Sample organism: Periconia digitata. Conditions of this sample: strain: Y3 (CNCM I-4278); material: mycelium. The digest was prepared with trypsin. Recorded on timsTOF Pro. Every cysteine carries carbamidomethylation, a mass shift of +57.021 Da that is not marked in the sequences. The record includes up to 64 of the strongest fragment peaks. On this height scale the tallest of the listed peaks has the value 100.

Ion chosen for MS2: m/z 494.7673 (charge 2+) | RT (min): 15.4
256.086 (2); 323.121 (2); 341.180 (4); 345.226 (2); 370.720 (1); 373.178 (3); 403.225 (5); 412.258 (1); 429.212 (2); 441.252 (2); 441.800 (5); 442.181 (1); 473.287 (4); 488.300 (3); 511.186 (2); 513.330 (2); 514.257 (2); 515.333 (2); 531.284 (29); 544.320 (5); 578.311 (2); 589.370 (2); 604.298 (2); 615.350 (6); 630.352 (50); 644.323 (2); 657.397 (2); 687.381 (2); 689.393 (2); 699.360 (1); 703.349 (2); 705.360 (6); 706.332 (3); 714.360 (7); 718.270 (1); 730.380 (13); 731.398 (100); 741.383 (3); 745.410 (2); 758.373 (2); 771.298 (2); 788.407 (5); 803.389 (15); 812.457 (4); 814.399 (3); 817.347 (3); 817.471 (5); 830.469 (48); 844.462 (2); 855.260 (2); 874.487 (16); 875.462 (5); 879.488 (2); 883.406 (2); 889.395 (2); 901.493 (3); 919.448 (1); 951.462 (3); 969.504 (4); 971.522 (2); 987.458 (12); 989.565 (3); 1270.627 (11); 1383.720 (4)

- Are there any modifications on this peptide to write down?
  No modification to report.

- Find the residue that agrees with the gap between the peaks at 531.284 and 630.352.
  Spacing 99.068 -> valine (V), residue mass 99.068.

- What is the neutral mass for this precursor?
  That works out to 987.520 Da: (m/z − 1.00728) × 2.

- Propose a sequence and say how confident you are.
  SAVTVQIDR
Match probability: 0.99
Close rivals: nothing close

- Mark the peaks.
  341.180 -> b4-H2O | 403.225 -> y3 | 514.257 -> y4-NH3 | 531.284 -> y4 | 630.352 -> y5 | 731.398 -> y6 | 812.457 -> y7-H2O | 830.469 -> y7 | 901.493 -> y8

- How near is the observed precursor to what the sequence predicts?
  Computed m/z 494.7747, giving -15.0 ppm error.

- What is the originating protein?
  VHS domain-containing protein (PDIGIT_LOCUS5238, A0A9W4UDB1), residues 90 to 98.

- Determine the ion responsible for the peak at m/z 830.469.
  You are looking at y7 at m/z 830.469, which corresponds to the last 7 residues (VTVQIDR), charge 1+.

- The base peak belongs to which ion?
  You are looking at y6 at m/z 731.398, which corresponds to the last 6 residues (TVQIDR), charge 1+.